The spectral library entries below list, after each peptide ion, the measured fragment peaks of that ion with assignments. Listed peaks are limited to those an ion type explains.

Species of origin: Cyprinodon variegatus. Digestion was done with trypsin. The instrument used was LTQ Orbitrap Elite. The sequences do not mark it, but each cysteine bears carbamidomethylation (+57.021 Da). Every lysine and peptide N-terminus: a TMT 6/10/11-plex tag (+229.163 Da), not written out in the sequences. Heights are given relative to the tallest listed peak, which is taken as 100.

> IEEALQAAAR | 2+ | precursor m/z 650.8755
101.071 14 imm Q
112.087 6 imm R-NH3
158.092 16 y1-NH3
175.119 52 y1
229.130 14 y2-NH3
230.170 100 whole tag
271.141 5 internal QAA
300.167 7 y3-NH3
313.187 11 internal ALQ
315.259 19 a1
317.193 6 y3
330.129 13 internal EEA
343.254 14 b1
384.224 7 internal ALQA
388.230 9 y4
443.215 5 internal EEAL
472.295 13 b2
516.287 5 y5
573.344 8 a3
601.339 39 b3
629.370 8 y6
644.382 6 a4
672.376 92 b4
700.411 24 y7
757.465 10 a5
785.461 54 b5
829.452 27 y8
913.517 22 b6
958.496 38 y9
984.549 10 b7
1300.741 82 precursor
ID confidence: 99%

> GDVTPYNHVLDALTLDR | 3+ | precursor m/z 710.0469
110.071 94 imm H
158.092 6 y1-NH3
175.119 33 y1
215.139 5 internal LT
224.114 7 internal NH-CO
230.170 12 whole tag
233.129 10 internal PY-CO
252.109 9 internal NH
261.123 8 internal PY
273.119 14 y2-NH3
300.155 12 internal LDA
328.187 7 internal VLD
375.168 10 internal PYN
386.203 8 y3-NH3
402.219 41 b2
473.292 4 a3
501.288 31 b3
504.279 7 y4
574.339 8 a4
584.324 18 b4-H2O
602.335 100 b4
617.359 6 y5
688.399 32 y6
803.427 19 y7
834.457 9 a6
862.451 28 b6
916.509 59 y8
976.495 48 b7
1015.571 33 y9
ID confidence: 99%

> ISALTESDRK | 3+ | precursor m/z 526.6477
102.055 6 imm E
230.170 100 whole tag
315.259 15 a1
343.254 14 b1
376.275 23 y1
430.286 23 b2
473.329 15 a3
501.323 45 b3
515.350 7 y2-NH3
532.379 27 y2
614.407 21 b4
630.376 7 y3-NH3
715.454 8 b5
717.408 16 y4-NH3
734.435 19 y4
846.452 7 y5-NH3
947.499 8 y6-NH3
964.525 8 y6
1077.601 5 y7
1148.639 9 y8
1235.672 42 y9
1577.925 52 precursor
ID confidence: 99%